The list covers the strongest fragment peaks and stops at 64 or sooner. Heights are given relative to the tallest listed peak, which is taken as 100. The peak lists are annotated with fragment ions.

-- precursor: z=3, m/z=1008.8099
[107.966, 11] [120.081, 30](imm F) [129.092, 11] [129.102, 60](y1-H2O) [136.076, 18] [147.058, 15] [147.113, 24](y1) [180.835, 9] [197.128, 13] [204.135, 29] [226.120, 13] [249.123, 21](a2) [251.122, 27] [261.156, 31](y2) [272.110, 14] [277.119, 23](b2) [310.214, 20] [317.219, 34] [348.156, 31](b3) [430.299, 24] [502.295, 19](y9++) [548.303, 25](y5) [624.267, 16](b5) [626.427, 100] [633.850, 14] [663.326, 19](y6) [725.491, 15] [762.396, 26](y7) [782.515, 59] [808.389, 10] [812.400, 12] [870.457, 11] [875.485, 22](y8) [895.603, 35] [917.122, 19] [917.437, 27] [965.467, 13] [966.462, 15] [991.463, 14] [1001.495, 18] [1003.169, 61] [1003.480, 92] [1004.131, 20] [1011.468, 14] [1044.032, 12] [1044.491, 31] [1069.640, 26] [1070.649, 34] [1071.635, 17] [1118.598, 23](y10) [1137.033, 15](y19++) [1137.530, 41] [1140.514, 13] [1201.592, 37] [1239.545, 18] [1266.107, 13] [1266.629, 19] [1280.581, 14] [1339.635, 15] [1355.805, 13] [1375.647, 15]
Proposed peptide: EFAFEKWSDFDEDLFDKIVDSSLNK
How sure: 0.99
Elemental formula: C139H198N30O46
Calculated monoisotopic mass: 3023.4076 Da
Error: +0.1 ppm
Share of listed intensity explained: 26%
Backbone bonds with an ion: 12 of 24
Protein's organism: Cellulophaga lytica
Neutral mass: 3023.408 Da

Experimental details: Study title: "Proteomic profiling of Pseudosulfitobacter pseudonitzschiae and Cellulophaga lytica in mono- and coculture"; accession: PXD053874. Organisms in this study: Cellulophaga lytica and Pseudosulfitobacter pseudonitzschiae. Sample details: material: cells from agar colonies; medium: RMAR agar (1.2% agar). The digestion used trypsin. Acquisition: HCD on Orbitrap Exploris 480.